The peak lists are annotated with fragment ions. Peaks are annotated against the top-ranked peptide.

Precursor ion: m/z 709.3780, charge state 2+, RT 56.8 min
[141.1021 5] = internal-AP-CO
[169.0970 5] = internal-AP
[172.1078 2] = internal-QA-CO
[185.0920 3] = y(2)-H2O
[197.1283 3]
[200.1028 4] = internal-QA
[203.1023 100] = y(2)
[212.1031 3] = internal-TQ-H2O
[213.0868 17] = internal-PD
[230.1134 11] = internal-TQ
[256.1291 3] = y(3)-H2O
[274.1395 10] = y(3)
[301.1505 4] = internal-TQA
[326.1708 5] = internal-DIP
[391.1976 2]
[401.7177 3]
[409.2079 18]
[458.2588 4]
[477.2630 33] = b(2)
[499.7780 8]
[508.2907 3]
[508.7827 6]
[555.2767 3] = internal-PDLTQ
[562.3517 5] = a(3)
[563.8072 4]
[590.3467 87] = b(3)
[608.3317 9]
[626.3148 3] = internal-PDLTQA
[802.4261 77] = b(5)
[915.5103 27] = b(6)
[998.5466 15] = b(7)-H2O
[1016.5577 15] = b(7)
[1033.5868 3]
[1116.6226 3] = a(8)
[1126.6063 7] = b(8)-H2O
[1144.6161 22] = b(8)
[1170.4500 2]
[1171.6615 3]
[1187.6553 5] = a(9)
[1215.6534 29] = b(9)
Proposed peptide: (tmtpro)-GDIPDLTQAPS - 0.99
Error: -0.5 ppm
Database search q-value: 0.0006
From protein: Clathrin coat assembly protein AP180 (Snap91, Q61548)
Residues: 262-272
Precursor neutral mass: 1416.741 Da
Residues the ladder does not order: G1-D2, P4-D5, P10-S11

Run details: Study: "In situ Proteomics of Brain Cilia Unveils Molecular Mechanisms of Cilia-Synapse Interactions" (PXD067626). Sample organism: Mus musculus. Sample conditions: extract: streptavidin-enriched biotinylated proteins; fraction: fraction 2. The sample was digested using trypsin. Spectra were acquired by HCD fragmentation.